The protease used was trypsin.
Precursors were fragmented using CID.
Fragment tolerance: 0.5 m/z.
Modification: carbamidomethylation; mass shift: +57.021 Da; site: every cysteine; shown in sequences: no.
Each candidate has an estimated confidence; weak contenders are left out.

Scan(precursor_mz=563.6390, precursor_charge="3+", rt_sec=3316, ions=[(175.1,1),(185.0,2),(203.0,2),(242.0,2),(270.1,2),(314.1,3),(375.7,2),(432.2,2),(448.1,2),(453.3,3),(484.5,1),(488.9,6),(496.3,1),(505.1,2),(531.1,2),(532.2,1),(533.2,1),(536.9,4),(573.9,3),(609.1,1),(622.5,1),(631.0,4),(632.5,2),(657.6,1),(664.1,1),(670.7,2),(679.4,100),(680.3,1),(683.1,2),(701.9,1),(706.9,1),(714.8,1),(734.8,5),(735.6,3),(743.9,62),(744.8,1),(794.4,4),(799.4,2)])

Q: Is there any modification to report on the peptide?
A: No, nothing to report.

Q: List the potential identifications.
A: TTEPNGLLLFSQGRR 99%

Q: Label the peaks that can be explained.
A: 488.9: y8++, 573.9: y10++, 631.0: y11++, 679.4: y12++, 453.3: y12+++, 743.9: y13++, 794.4: y14++, 185.0: b2-H2O

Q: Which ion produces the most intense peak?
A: Peak m/z 679.4 -> y12++: the last 12 residues (PNGLLLFSQGRR), charge 2+.

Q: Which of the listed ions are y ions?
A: y8, y10, y11, y12, y13 and y14.

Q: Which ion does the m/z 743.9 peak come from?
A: The peak at m/z 743.9 belongs to y13++, i.e. the last 13 residues (EPNGLLLFSQGRR), charge 2+.

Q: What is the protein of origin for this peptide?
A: Neurexin-2 (Nrxn2, E9Q7X7, Mus musculus), residues 523 to 537; number of other genes with the same peptide: 3.